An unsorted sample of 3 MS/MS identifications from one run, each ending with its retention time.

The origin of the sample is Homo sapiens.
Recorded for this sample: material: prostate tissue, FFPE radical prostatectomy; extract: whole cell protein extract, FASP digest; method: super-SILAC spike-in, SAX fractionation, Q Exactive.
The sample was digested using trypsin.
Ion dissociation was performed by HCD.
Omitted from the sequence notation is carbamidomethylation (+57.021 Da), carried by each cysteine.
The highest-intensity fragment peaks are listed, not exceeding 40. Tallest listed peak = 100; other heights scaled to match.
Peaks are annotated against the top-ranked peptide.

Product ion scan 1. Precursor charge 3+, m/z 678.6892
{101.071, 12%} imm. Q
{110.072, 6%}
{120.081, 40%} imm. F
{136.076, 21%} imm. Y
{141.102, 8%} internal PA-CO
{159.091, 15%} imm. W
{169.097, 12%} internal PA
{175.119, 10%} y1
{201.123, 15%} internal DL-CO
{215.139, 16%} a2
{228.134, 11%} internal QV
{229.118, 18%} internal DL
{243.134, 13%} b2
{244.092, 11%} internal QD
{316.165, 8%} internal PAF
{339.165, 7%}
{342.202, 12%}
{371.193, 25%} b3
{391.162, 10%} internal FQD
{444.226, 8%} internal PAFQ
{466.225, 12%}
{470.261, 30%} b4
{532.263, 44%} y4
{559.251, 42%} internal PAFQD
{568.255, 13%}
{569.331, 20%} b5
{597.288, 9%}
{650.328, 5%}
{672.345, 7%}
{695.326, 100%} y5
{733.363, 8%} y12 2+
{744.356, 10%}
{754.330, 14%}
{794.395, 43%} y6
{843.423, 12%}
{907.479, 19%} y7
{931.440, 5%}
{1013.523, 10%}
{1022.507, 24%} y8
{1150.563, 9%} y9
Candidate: LEQVVPAFQDLVYGWNR (99%)
RT: 188.2 min

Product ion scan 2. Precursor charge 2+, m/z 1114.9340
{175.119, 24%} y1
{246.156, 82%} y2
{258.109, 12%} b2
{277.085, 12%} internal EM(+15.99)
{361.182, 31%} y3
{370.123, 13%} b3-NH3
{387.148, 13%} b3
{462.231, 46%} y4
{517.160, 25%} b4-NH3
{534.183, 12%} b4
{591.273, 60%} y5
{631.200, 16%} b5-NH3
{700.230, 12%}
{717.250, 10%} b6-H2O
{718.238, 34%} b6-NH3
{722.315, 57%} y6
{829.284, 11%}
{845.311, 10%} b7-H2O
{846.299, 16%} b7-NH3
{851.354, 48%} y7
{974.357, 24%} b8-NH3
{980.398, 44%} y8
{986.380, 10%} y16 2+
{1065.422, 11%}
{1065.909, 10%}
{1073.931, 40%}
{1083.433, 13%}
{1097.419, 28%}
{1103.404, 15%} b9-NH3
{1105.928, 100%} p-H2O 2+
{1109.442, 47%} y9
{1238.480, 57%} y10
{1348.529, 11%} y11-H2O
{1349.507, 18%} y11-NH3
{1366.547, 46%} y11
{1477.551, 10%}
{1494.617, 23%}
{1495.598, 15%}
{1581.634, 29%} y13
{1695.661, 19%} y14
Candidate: QEEM(+15.99)NSQQEEEEMETDAR (99%)
RT: 59.3 min

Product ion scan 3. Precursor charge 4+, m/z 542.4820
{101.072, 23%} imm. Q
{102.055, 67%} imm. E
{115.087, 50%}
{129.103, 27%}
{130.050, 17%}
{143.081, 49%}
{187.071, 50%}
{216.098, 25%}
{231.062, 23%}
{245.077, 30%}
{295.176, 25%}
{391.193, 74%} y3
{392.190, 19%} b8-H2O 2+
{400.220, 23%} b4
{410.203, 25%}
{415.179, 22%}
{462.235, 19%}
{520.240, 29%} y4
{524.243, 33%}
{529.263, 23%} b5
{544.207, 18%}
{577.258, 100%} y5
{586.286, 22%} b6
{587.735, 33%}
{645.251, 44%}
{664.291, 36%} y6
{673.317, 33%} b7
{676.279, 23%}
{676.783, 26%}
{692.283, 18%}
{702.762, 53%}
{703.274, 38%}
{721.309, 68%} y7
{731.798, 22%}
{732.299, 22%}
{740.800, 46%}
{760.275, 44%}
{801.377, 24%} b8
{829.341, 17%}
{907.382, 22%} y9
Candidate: KGDVEGSQSQDEGEGSGESER (99%)
RT: 24.5 min